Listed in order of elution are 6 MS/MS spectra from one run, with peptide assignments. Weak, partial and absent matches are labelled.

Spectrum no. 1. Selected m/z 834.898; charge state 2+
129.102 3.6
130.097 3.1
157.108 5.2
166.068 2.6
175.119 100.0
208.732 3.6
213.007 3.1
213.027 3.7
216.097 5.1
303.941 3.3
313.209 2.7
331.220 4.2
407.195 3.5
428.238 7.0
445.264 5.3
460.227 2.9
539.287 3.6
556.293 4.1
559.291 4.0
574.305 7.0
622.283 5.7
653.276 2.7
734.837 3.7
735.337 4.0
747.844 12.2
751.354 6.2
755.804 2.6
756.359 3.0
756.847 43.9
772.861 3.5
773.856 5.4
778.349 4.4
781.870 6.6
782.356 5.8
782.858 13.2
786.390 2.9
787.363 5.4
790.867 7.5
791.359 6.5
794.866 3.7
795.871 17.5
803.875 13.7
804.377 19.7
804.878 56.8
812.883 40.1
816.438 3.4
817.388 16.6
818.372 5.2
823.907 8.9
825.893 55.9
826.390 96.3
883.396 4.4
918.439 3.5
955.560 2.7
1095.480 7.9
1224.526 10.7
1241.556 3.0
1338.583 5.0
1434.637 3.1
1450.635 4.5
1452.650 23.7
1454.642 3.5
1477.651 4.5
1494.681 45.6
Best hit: LQSIGTENTEENRR plus a sodium ion in place of a proton (+21.982 Da), site not determined [40%]
Assigned peaks:
129.102 3.6 [?]
130.097 3.1 [?]
157.108 5.2 [y1-H2O]
166.068 2.6 [?]
175.119 100.0 [y1]
208.732 3.6 [?]
213.007 3.1 [?]
213.027 3.7 [?]
216.097 5.1 [int. QS]
303.941 3.3 [?]
313.209 2.7 [y2-H2O]
331.220 4.2 [y2]
407.195 3.5 [?]
428.238 7.0 [y3-NH3]
445.264 5.3 [y3]
460.227 2.9 [?]
539.287 3.6 [?]
556.293 4.1 [y4-H2O]
559.291 4.0 [?]
574.305 7.0 [y4]
622.283 5.7 [?]
653.276 2.7 [?]
734.837 3.7 [?]
735.337 4.0 [?]
747.844 12.2 [b13++]
751.354 6.2 [b7]
755.804 2.6 [?]
756.359 3.0 [?]
756.847 43.9 [?]
772.861 3.5 [?]
773.856 5.4 [?]
778.349 4.4 [y13++]
781.870 6.6 [?]
782.356 5.8 [?]
782.858 13.2 [?]
786.390 2.9 [y6-H2O]
787.363 5.4 [y6-NH3]
790.867 7.5 [?]
791.359 6.5 [?]
794.866 3.7 [?]
795.871 17.5 [?]
803.875 13.7 [?]
804.377 19.7 [?]
804.878 56.8 [?]
812.883 40.1 [?]
816.438 3.4 [?]
817.388 16.6 [?]
818.372 5.2 [?]
823.907 8.9 [?]
825.893 55.9 [prec-H2O++]
826.390 96.3 [prec-NH3++]
883.396 4.4 [?]
918.439 3.5 [y7]
955.560 2.7 [?]
1095.480 7.9 [b10]
1224.526 10.7 [b11]
1241.556 3.0 [?]
1338.583 5.0 [b12]
1434.637 3.1 [?]
1450.635 4.5 [?]
1452.650 23.7 [?]
1454.642 3.5 [?]
1477.651 4.5 [b13-NH3]
1494.681 45.6 [b13]

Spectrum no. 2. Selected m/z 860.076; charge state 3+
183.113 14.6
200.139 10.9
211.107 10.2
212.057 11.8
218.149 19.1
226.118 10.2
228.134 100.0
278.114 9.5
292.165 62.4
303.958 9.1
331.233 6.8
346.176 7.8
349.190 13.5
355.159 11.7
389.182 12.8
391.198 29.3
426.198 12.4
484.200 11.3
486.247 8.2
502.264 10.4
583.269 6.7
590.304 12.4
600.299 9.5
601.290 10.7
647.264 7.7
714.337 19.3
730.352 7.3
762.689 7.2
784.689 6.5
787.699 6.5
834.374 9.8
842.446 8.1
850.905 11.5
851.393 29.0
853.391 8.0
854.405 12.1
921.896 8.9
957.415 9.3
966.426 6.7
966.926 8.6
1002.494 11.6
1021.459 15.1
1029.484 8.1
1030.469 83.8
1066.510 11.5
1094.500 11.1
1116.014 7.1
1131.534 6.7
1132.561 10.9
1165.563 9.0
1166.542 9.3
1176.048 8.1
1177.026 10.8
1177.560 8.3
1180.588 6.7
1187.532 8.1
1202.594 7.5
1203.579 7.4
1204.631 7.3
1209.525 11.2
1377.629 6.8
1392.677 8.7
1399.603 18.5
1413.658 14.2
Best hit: LNYKPQEEYPDLSKHNNHMAK plus a sodium ion in place of a proton (+21.982 Da), site not determined [90%]
Assigned peaks:
183.113 14.6 [?]
200.139 10.9 [a2]
211.107 10.2 [b2-NH3]
212.057 11.8 [?]
218.149 19.1 [y2]
226.118 10.2 [int. PQ]
228.134 100.0 [b2]
278.114 9.5 [int. NY]
292.165 62.4 [int. YK]
303.958 9.1 [?]
331.233 6.8 [?]
346.176 7.8 [?]
349.190 13.5 [y3]
355.159 11.7 [int. PQE]
389.182 12.8 [?]
391.198 29.3 [b3]
426.198 12.4 [y7++]
484.200 11.3 [int. PQEE]
486.247 8.2 [y4]
502.264 10.4 [b4-NH3]
583.269 6.7 [b9++]
590.304 12.4 [y10++]
600.299 9.5 [y5]
601.290 10.7 [?]
647.264 7.7 [int. PQEEY]
714.337 19.3 [y6]
730.352 7.3 [?]
762.689 7.2 [?]
784.689 6.5 [?]
787.699 6.5 [?]
834.374 9.8 [y7-NH3]
842.446 8.1 [?]
850.905 11.5 [?]
851.393 29.0 [y7]
853.391 8.0 [y14++]
854.405 12.1 [prec-NH3+++]
921.896 8.9 [?]
957.415 9.3 [?]
966.426 6.7 [?]
966.926 8.6 [?]
1002.494 11.6 [b8]
1021.459 15.1 [y17-H2O++]
1029.484 8.1 [?]
1030.469 83.8 [y17++]
1066.510 11.5 [y9]
1094.500 11.1 [y18++]
1116.014 7.1 [?]
1131.534 6.7 [?]
1132.561 10.9 [?]
1165.563 9.0 [b9]
1166.542 9.3 [?]
1176.048 8.1 [y19++]
1177.026 10.8 [?]
1177.560 8.3 [?]
1180.588 6.7 [?]
1187.532 8.1 [?]
1202.594 7.5 [?]
1203.579 7.4 [?]
1204.631 7.3 [?]
1209.525 11.2 [?]
1377.629 6.8 [?]
1392.677 8.7 [?]
1399.603 18.5 [b11]
1413.658 14.2 [y12]

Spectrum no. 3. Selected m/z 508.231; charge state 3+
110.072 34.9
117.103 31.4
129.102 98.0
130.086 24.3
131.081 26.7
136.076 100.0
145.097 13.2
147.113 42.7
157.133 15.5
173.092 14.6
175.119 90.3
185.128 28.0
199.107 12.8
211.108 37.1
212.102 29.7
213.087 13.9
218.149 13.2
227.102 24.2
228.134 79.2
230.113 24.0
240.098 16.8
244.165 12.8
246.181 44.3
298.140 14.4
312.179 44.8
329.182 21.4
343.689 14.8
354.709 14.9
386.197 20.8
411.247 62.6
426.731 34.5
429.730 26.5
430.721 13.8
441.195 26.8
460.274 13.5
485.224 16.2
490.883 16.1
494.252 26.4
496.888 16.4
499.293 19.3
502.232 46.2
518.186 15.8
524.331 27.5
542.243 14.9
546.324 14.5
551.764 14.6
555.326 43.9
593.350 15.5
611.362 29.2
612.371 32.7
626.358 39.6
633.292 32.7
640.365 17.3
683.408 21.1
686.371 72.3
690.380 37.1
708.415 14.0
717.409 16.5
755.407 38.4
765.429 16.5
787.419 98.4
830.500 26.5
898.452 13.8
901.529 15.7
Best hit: QEYDEAGPSIVHR plus a sodium ion in place of a proton (+21.982 Da), site not determined [90%]
Assigned peaks:
110.072 34.9 [H immonium]
117.103 31.4 [?]
129.102 98.0 [?]
130.086 24.3 [?]
131.081 26.7 [?]
136.076 100.0 [Y immonium]
145.097 13.2 [?]
147.113 42.7 [?]
157.133 15.5 [?]
173.092 14.6 [?]
175.119 90.3 [y1]
185.128 28.0 [?]
199.107 12.8 [?]
211.108 37.1 [?]
212.102 29.7 [?]
213.087 13.9 [?]
218.149 13.2 [?]
227.102 24.2 [?]
228.134 79.2 [?]
230.113 24.0 [a2]
240.098 16.8 [b2-H2O]
244.165 12.8 [?]
246.181 44.3 [?]
298.140 14.4 [?]
312.179 44.8 [y2]
329.182 21.4 [?]
343.689 14.8 [?]
354.709 14.9 [y6++]
386.197 20.8 [?]
411.247 62.6 [y3]
426.731 34.5 [?]
429.730 26.5 [?]
430.721 13.8 [?]
441.195 26.8 [?]
460.274 13.5 [?]
485.224 16.2 [?]
490.883 16.1 [?]
494.252 26.4 [y9++]
496.888 16.4 [?]
499.293 19.3 [?]
502.232 46.2 [prec-H2O+++]
518.186 15.8 [b4-H2O]
524.331 27.5 [y4]
542.243 14.9 [?]
546.324 14.5 [?]
551.764 14.6 [y10++]
555.326 43.9 [?]
593.350 15.5 [y5-H2O]
611.362 29.2 [y5]
612.371 32.7 [?]
626.358 39.6 [?]
633.292 32.7 [y11++]
640.365 17.3 [?]
683.408 21.1 [?]
686.371 72.3 [?]
690.380 37.1 [?]
708.415 14.0 [y6]
717.409 16.5 [?]
755.407 38.4 [?]
765.429 16.5 [y7]
787.419 98.4 [?]
830.500 26.5 [?]
898.452 13.8 [?]
901.529 15.7 [?]

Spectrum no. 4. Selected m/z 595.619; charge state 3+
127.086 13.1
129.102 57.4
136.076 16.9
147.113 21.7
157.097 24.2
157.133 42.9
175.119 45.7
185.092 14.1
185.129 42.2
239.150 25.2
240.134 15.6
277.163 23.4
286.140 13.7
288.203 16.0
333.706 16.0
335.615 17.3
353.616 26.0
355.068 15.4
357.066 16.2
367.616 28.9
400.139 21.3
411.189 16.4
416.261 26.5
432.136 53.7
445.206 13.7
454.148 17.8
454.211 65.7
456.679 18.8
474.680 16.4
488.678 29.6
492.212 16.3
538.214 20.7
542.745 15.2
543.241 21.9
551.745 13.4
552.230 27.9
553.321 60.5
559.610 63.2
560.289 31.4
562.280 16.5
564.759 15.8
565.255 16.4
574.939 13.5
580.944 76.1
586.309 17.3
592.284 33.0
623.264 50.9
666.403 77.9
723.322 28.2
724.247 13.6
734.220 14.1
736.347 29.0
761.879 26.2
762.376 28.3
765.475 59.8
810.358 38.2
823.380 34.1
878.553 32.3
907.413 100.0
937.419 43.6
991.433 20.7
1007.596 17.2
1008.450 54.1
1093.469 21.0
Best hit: TPGAM[Oxidation]EHELVLHQLR plus a calcium ion in place of two protons (+37.947 Da), site not determined [80%]; TP[Oxidation]GAMEHELVLHQLR, carrying a calcium ion in place of two protons (+37.947 Da) at an undetermined site [10%]
These differ only in where the modification sits.
Assigned peaks, assuming the first:
127.086 13.1 [?]
129.102 57.4 [?]
136.076 16.9 [?]
147.113 21.7 [?]
157.097 24.2 [?]
157.133 42.9 [?]
175.119 45.7 [y1]
185.092 14.1 [?]
185.129 42.2 [?]
239.150 25.2 [?]
240.134 15.6 [?]
277.163 23.4 [y4++]
286.140 13.7 [?]
288.203 16.0 [y2]
333.706 16.0 [y5++]
335.615 17.3 [?]
353.616 26.0 [?]
355.068 15.4 [?]
357.066 16.2 [?]
367.616 28.9 [?]
400.139 21.3 [?]
411.189 16.4 [?]
416.261 26.5 [y3]
432.136 53.7 [?]
445.206 13.7 [?]
454.148 17.8 [b8++]
454.211 65.7 [?]
456.679 18.8 [?]
474.680 16.4 [?]
488.678 29.6 [?]
492.212 16.3 [?]
538.214 20.7 [?]
542.745 15.2 [?]
543.241 21.9 [?]
551.745 13.4 [?]
552.230 27.9 [?]
553.321 60.5 [y4]
559.610 63.2 [?]
560.289 31.4 [?]
562.280 16.5 [?]
564.759 15.8 [?]
565.255 16.4 [?]
574.939 13.5 [?]
580.944 76.1 [?]
586.309 17.3 [?]
592.284 33.0 [?]
623.264 50.9 [?]
666.403 77.9 [y5]
723.322 28.2 [?]
724.247 13.6 [?]
734.220 14.1 [?]
736.347 29.0 [?]
761.879 26.2 [?]
762.376 28.3 [?]
765.475 59.8 [y6]
810.358 38.2 [?]
823.380 34.1 [?]
878.553 32.3 [y7]
907.413 100.0 [?]
937.419 43.6 [?]
991.433 20.7 [?]
1007.596 17.2 [y8]
1008.450 54.1 [?]
1093.469 21.0 [?]

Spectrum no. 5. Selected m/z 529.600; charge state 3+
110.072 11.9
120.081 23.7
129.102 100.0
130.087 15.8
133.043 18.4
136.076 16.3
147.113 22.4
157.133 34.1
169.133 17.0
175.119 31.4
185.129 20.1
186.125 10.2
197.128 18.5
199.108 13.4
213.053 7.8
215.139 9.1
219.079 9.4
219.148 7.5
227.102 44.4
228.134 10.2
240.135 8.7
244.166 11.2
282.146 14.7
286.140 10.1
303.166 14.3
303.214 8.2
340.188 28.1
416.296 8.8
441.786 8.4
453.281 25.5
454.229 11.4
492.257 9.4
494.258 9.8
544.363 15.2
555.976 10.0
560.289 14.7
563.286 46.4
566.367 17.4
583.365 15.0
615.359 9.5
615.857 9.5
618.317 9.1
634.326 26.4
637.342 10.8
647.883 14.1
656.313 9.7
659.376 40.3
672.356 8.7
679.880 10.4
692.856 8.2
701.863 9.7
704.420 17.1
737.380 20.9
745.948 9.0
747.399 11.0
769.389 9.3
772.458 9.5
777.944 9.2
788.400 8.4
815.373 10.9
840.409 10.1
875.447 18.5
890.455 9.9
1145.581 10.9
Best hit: M[Oxidation]QKEITALAPSTMK with a sodium ion in place of a proton (+21.982 Da) (unlocalised) [40%]
Assigned peaks:
110.072 11.9 [?]
120.081 23.7 [?]
129.102 100.0 [y1-H2O]
130.087 15.8 [y1-NH3]
133.043 18.4 [?]
136.076 16.3 [?]
147.113 22.4 [y1]
157.133 34.1 [?]
169.133 17.0 [?]
175.119 31.4 [?]
185.129 20.1 [?]
186.125 10.2 [?]
197.128 18.5 [?]
199.108 13.4 [?]
213.053 7.8 [?]
215.139 9.1 [?]
219.079 9.4 [?]
219.148 7.5 [?]
227.102 44.4 [?]
228.134 10.2 [?]
240.135 8.7 [?]
244.166 11.2 [?]
282.146 14.7 [y5++]
286.140 10.1 [?]
303.166 14.3 [?]
303.214 8.2 [?]
340.188 28.1 [?]
416.296 8.8 [?]
441.786 8.4 [?]
453.281 25.5 [?]
454.229 11.4 [?]
492.257 9.4 [?]
494.258 9.8 [?]
544.363 15.2 [?]
555.976 10.0 [?]
560.289 14.7 [?]
563.286 46.4 [y5]
566.367 17.4 [?]
583.365 15.0 [?]
615.359 9.5 [?]
615.857 9.5 [?]
618.317 9.1 [?]
634.326 26.4 [y6]
637.342 10.8 [?]
647.883 14.1 [?]
656.313 9.7 [?]
659.376 40.3 [?]
672.356 8.7 [?]
679.880 10.4 [?]
692.856 8.2 [?]
701.863 9.7 [?]
704.420 17.1 [?]
737.380 20.9 [?]
745.948 9.0 [?]
747.399 11.0 [y7]
769.389 9.3 [?]
772.458 9.5 [?]
777.944 9.2 [?]
788.400 8.4 [?]
815.373 10.9 [?]
840.409 10.1 [?]
875.447 18.5 [?]
890.455 9.9 [?]
1145.581 10.9 [?]

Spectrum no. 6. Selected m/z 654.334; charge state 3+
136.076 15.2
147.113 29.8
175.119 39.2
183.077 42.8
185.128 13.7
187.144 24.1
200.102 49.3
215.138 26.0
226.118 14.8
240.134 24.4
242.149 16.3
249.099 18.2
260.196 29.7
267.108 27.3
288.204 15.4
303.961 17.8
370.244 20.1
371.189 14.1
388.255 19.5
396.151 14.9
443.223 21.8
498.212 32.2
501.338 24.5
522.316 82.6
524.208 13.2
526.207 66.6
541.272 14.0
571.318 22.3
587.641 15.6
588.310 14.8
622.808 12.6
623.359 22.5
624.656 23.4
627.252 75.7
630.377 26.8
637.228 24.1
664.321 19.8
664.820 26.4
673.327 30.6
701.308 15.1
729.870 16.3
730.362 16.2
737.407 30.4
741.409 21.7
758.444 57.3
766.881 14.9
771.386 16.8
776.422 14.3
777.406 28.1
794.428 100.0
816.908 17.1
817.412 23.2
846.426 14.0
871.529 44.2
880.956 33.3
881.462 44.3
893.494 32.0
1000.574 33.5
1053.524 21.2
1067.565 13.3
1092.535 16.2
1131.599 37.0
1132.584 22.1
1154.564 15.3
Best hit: AQKDEEKMEIQEIQLK via the M+1 peak [85%]
Mods: none
Explained intensity: 34%
Residues the ladder does not order: A1-Q2, M8-E9
Assigned peaks:
136.076 15.2 [?]
147.113 29.8 [y1]
175.119 39.2 [?]
183.077 42.8 [b2-NH3]
185.128 13.7 [?]
187.144 24.1 [?]
200.102 49.3 [b2]
215.138 26.0 [?]
226.118 14.8 [?]
240.134 24.4 [?]
242.149 16.3 [?]
249.099 18.2 [?]
260.196 29.7 [y2]
267.108 27.3 [?]
288.204 15.4 [?]
303.961 17.8 [?]
370.244 20.1 [y3-H2O]
371.189 14.1 [int. EIQ]
388.255 19.5 [y3]
396.151 14.9 [?]
443.223 21.8 [b4]
498.212 32.2 [?]
501.338 24.5 [y4]
522.316 82.6 [?]
524.208 13.2 [?]
526.207 66.6 [?]
541.272 14.0 [?]
571.318 22.3 [?]
587.641 15.6 [y14+++]
588.310 14.8 [?]
622.808 12.6 [?]
623.359 22.5 [?]
624.656 23.4 [?]
627.252 75.7 [?]
630.377 26.8 [y5]
637.228 24.1 [?]
664.321 19.8 [?]
664.820 26.4 [?]
673.327 30.6 [?]
701.308 15.1 [b6]
729.870 16.3 [?]
730.362 16.2 [?]
737.407 30.4 [?]
741.409 21.7 [y6-NH3]
758.444 57.3 [y6]
766.881 14.9 [?]
771.386 16.8 [?]
776.422 14.3 [?]
777.406 28.1 [?]
794.428 100.0 [?]
816.908 17.1 [y13++]
817.412 23.2 [y13++ isotope]
846.426 14.0 [?]
871.529 44.2 [y7]
880.956 33.3 [y14++]
881.462 44.3 [y14++ isotope]
893.494 32.0 [?]
1000.574 33.5 [?]
1053.524 21.2 [?]
1067.565 13.3 [?]
1092.535 16.2 [?]
1131.599 37.0 [y9]
1132.584 22.1 [?]
1154.564 15.3 [?]

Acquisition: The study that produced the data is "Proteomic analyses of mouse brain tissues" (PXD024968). Derived from Mus musculus. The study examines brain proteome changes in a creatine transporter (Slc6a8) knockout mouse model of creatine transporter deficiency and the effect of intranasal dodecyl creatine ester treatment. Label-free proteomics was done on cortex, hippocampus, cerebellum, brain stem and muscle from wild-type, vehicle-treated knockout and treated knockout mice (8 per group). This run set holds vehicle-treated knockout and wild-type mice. Proteolysis: trypsin. Spectra from Q Exactive HF, fragmentation method HCD.